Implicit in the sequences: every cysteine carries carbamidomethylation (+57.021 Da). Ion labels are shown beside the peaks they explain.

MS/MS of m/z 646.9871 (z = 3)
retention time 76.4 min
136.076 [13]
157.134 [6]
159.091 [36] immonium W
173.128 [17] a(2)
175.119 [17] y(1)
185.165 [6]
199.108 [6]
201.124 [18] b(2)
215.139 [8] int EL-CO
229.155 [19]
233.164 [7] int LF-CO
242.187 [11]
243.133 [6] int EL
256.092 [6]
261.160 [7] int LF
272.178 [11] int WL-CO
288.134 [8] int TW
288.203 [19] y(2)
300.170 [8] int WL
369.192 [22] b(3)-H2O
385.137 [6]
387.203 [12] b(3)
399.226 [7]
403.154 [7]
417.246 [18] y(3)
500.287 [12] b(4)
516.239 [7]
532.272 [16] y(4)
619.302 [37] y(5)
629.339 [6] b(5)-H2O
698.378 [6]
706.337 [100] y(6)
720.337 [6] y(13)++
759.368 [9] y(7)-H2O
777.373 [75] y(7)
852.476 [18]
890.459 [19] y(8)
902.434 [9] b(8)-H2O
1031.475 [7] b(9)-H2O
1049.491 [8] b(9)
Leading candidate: VTWLFN[Deamidated]GTELASSDELR, good
Modifications: deamidation on N6
Matched intensity: 82%
Bonds covered: 11 of 16
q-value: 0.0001
Species: Psylliodes chrysocephalus
Observed mass: 1937.939 Da
Residues the ladder does not order: V1-T2, F5-E9

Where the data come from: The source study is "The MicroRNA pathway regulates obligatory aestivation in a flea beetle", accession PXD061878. The sample is from Psylliodes chrysocephalus. Conditions of this sample: material: whole body, adult females (pool of 4). For digestion, trypsin was used. The spectra come from Q Exactive, and fragmentation was by HCD.